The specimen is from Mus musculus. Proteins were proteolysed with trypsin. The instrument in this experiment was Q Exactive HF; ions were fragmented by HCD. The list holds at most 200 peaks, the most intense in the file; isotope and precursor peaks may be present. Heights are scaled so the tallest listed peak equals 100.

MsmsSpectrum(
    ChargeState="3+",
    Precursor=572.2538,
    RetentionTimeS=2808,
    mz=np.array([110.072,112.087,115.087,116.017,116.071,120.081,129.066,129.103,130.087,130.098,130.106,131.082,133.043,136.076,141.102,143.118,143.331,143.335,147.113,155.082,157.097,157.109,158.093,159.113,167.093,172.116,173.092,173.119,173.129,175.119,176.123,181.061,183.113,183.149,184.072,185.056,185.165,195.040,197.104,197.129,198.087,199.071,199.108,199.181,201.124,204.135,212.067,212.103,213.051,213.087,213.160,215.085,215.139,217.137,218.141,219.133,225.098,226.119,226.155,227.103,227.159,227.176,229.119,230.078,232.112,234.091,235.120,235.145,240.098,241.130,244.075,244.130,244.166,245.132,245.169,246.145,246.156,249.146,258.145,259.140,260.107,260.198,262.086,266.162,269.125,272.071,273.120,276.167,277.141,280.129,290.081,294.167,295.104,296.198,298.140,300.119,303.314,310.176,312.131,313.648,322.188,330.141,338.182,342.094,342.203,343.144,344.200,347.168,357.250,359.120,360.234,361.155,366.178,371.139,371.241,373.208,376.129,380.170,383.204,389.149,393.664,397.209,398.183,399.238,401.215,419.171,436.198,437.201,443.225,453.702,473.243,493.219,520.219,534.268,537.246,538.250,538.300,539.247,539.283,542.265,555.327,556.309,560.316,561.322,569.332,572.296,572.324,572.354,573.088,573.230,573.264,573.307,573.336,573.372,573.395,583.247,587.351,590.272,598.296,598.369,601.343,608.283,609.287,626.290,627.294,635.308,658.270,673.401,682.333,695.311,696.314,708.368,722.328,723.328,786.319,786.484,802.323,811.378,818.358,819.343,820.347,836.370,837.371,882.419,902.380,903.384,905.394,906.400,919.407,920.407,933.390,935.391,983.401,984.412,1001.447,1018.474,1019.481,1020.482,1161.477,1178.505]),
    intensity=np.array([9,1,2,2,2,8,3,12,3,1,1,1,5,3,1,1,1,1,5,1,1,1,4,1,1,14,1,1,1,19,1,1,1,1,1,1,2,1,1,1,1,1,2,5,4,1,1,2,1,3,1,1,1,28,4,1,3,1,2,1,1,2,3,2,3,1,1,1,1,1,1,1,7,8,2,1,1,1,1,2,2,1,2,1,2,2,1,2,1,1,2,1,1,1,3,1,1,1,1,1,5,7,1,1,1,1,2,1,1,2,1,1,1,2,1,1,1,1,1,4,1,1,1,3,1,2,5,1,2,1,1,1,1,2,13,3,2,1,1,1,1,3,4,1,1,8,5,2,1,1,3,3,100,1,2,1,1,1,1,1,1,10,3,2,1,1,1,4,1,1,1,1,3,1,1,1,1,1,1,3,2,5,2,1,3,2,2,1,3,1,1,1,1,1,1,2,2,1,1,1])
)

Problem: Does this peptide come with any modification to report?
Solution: Yes, namely carbamidomethylation on C5, oxidation on M7 and carbamidomethylation on C12.

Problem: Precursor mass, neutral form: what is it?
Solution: Using (m/z − 1.00728) × 3, the mass is 1713.740 Da.

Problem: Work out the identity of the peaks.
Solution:
y1 +R	175.119
y2 +T	276.167
y3 +C(+57.02)	436.198
y4 +T	537.246
y4 2+	269.125
y5 +A	608.283
y6 +N	722.328
y7 +N	836.370
y8 +M(+15.99)	983.401
b2 +MI	245.132
b3 +V	344.200
b4 +E	473.243
b10	1178.505
y1-H2O	157.109
y1-NH3	158.093
y2-NH3	259.140
y3-NH3	419.171
y4-NH3	520.219
y5-H2O	590.272
y7-H2O	818.358
y7-NH3	819.343
y8-CH4SO	919.407
y9-CH4SO	1018.474
b10-NH3	1161.477
a2	217.137
int. IVE	342.203
int. VM(+15.99)N	361.155
int. VEC(+57.02)-H2O	371.139
int. M(+15.99)NN	376.129
int. VEC(+57.02)	389.149
R-NH3 immonium	112.087
C(cam) immonium	133.043
y1 isotope	176.123
a2 isotope	218.141
y3 isotope	437.201
y4 isotope	538.250
y5 isotope	609.287
y6 isotope	723.328
y7-NH3 isotope	820.347
y7 isotope	837.371
y8-CH4SO isotope	920.407
y8 isotope	984.412
y9-CH4SO isotope	1019.481
y9-CH4SO 2nd isotope	1020.482

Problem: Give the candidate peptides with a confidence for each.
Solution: MIVEC(+57.02)VM(+15.99)NNATC(+57.02)TR (confidence 0.99)

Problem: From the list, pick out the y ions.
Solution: y1, y2, y3, y4, y5, y6, y7 and y8.

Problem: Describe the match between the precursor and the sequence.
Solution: Compared with the calculated m/z (572.2508), the error amounts to +5.2 ppm.

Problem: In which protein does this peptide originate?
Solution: Fatty acid-binding protein 5 (Fabp5, Q05816), residues 116 to 129.